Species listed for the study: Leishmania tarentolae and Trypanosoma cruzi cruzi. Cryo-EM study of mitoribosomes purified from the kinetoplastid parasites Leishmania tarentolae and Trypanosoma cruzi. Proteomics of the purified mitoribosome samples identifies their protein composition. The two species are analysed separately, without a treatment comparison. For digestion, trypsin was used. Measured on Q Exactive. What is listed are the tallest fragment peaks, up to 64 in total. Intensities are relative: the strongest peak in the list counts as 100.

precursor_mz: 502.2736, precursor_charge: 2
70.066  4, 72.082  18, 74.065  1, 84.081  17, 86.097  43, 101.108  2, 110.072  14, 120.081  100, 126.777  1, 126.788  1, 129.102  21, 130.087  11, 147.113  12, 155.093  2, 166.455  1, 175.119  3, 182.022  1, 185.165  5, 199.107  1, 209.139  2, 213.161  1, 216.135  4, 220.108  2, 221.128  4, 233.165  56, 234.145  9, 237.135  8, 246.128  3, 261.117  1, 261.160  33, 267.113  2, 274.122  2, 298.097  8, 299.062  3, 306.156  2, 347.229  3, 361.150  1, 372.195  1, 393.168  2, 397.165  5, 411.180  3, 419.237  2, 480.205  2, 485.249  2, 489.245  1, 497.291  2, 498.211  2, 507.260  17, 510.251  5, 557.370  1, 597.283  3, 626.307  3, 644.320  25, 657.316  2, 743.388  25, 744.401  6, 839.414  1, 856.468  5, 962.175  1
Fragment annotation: 120.08: imm. F, 233.17: a2, 86.10: imm. L/I, 261.16: b2, 743.39: y6, 644.32: y5, 129.10: y1-H2O, 72.08: imm. V, 507.26: y4, 84.08: imm. K-NH3, 110.07: imm. H, 147.11: y1, 130.09: y1-NH3, 234.15: y2, 298.10: HC(cam) internal, 237.14: VH internal, 185.17: LV-CO internal, 856.47: y7, 510.25: LVHC(cam) internal, 397.17: VHC(cam) internal, 216.14: y2-H2O, 411.18: HC(cam)L internal, 347.23: y3, 626.31: y5-H2O, 246.13: C(cam)L-CO internal, 209.14: VH-CO internal, 498.21: HC(cam)LS internal, 274.12: C(cam)L internal, 497.29: b4, 101.11: imm. K, 657.32: b5, 489.25: y4-H2O, 372.20: y6 2+, 213.16: LV internal
Peptide: FLVHC(cam)LSK (very strong)
Mods: carbamidomethylation on C5
Chemical formula: C46H74N12O11S
Intensity explained: 90%
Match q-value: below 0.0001
Observed mass: 1002.533 Da
Residues whose order the peaks leave open: none